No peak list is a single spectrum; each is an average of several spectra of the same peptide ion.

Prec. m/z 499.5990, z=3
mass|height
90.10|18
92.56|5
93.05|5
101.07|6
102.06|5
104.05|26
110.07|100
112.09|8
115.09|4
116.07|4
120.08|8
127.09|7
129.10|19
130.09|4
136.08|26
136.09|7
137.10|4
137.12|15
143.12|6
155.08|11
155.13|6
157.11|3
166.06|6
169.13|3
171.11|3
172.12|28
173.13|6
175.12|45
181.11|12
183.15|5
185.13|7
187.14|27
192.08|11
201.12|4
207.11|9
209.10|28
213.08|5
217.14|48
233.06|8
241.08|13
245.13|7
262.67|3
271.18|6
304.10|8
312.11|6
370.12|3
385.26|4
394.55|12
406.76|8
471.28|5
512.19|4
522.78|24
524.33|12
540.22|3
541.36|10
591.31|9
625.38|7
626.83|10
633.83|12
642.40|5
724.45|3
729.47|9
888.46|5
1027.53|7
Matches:
1) MLAHCEAVTPIRR	99%
PTMs: none | Monoisotopic mass: 1495.7752 Da | Share of listed intensity explained: 63% | Bonds covered: 8 of 12 | From protein: Enoyl-[acyl-carrier-protein] reductase [NADH] FabI (fabI, P0AEK4) | Position in protein: 206-218 | Species: Escherichia coli
Fragment matches:
102.06 → imm(E)
104.05 → imm(M)
110.07 → imm(H)
112.09 → imm(R-NH3)
143.12 → int AV-CO
157.11 → y1-H2O
171.11 → int AV
173.13 → int VT-CO
175.12 → y1
181.11 → int AH-CO
185.13 → int LA
201.12 → int VT
209.10 → int AH
213.08 → int HC-CO
217.14 → a2
233.06 → int CE
241.08 → int HC
245.13 → b2
262.67 → y4-NH3^2
271.18 → y4^2
304.10 → int CEA
312.11 → int AHC
370.12 → int HCE
394.55 → y10^3
406.76 → y7^2
471.28 → y8^2
522.78 → y9^2
524.33 → y4-NH3
541.36 → y4
591.31 → y10^2
625.38 → y5-NH3
626.83 → y11^2
642.40 → y5
724.45 → y6-NH3
1027.53 → y9-NH3

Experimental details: Sample species: Escherichia coli. Fragmentation was done with HCD.